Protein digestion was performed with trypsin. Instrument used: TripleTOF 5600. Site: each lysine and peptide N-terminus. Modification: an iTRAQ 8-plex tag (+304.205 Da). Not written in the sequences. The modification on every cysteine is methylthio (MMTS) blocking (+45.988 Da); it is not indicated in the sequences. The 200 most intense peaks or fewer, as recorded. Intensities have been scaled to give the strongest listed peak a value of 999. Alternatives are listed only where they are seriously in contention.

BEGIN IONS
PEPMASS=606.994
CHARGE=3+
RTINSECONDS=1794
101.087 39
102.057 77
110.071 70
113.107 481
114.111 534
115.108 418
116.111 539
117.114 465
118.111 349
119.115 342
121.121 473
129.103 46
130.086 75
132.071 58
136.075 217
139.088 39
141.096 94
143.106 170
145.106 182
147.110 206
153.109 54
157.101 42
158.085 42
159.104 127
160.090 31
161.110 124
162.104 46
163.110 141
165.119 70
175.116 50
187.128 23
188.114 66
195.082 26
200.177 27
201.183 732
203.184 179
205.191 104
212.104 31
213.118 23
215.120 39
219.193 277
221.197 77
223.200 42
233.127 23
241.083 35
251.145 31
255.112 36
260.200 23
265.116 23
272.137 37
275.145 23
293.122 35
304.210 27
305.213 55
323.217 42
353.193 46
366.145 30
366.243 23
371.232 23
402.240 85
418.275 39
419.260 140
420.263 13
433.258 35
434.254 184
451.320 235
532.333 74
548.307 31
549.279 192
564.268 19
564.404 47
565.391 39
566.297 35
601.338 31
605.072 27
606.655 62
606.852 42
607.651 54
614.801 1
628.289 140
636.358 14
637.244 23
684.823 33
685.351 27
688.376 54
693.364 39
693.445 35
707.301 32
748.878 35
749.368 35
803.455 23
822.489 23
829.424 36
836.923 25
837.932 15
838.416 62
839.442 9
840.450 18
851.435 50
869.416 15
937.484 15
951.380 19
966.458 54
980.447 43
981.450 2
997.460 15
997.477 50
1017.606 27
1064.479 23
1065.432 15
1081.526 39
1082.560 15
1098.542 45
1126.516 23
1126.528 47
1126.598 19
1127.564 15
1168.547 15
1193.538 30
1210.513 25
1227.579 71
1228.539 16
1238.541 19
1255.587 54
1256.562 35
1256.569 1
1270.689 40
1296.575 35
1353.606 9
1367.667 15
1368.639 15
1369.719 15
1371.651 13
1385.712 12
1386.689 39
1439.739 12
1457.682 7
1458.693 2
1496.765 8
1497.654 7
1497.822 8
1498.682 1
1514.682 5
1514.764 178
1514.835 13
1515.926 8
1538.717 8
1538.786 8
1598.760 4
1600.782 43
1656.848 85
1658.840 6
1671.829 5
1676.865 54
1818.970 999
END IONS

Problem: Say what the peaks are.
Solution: y1 at 451.32 | y2 at 564.40 | y3 at 693.45 | y4 at 822.49 | y7 at 1270.69 | y8 at 1385.71 | y8^2 at 693.36 | b1 at 434.25 | b2 at 549.28 | b3^2 at 353.19 | b5 at 997.48 | b6 at 1126.53 | b7 at 1255.59 | b7^2 at 628.29 | b8 at 1368.64 | b8^2 at 684.82 | b5-NH3 at 980.45 | b7-NH3 at 1238.54 | a7 at 1227.58 | p at 1818.97 | Y immonium at 136.08 | cleaved tag at 305.21 | tag reporter at 113.11 | tag reporter at 114.11 | tag reporter at 115.11 | tag reporter at 116.11 | tag reporter at 117.11 | tag reporter at 118.11 | tag reporter at 119.12 | tag reporter at 121.12 | b5-NH3+i at 981.45

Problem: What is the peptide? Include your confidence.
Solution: EDRYEEEIK, probability 0.99

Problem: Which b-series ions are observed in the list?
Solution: b1, b2, b3, b5, b6, b7 and b8.

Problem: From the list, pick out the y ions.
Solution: y1, y2, y3, y4, y7 and y8.